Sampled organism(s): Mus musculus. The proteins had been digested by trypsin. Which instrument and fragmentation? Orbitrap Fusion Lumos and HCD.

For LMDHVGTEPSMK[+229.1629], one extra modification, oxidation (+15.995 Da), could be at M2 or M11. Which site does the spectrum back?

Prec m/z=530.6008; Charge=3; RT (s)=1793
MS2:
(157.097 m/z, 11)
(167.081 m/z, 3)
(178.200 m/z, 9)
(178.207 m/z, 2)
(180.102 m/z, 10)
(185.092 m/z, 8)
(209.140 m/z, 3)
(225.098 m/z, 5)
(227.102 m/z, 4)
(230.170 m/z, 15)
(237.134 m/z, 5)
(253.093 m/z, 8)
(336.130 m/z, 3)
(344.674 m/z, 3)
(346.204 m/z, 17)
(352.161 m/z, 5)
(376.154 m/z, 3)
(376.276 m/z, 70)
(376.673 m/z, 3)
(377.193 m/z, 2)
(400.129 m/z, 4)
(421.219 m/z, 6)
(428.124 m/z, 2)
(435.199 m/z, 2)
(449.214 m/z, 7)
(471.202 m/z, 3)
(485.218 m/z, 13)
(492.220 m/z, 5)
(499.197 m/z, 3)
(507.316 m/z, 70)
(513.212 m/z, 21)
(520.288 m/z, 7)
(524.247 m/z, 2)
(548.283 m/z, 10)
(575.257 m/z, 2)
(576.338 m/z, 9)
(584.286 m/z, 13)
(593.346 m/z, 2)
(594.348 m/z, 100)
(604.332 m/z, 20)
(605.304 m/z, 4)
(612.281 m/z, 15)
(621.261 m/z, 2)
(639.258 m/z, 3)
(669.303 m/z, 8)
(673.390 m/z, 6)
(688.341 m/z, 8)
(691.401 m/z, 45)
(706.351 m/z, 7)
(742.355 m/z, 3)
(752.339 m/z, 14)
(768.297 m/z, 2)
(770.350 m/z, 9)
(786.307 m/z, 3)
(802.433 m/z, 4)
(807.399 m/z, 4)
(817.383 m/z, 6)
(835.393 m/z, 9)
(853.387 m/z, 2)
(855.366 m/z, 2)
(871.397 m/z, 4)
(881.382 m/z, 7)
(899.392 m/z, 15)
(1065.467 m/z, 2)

With the modification on M2 there is a fit to y2 at 507.316, y3 at 594.348 and y4 at 691.401; with it on M11 there is not. Site assignment: M2 (LM[+15.9949]DHVGTEPSMK[+229.1629]).

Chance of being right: 98%
Fragment matches: 157.097 (internal VG) | 167.081 (internal PS-H2O) | 185.092 (internal PS) | 209.140 (internal HV-CO) | 225.098 (internal DH-CO) | 227.102 (internal EP) | 230.170 (cleaved tag) | 237.134 (internal HV) | 253.093 (internal DH) | 346.204 (y4++) | 352.161 (internal DHV) | 376.154 (b3) | 376.276 (y1) | 376.673 (b7-H2O++) | 400.129 (internal M[+15.9949]DH) | 449.214 (b4-CH4SO) | 485.218 (a4) | 499.197 (internal M[+15.9949]DHV) | 507.316 (y2) | 513.212 (b4) | 548.283 (b5-CH4SO) | 576.338 (y3-H2O) | 584.286 (a5) | 594.348 (y3) | 605.304 (b6-CH4SO) | 612.281 (b5) | 669.303 (b6) | 673.390 (y4-H2O) | 691.401 (y4) | 706.351 (b7-CH4SO) | 742.355 (a7) | 752.339 (b7-H2O) | 770.350 (b7) | 802.433 (y5-H2O) | 835.393 (b8-CH4SO) | 871.397 (a8) | 881.382 (b8-H2O) | 899.392 (b8) | 1065.467 (b10-H2O)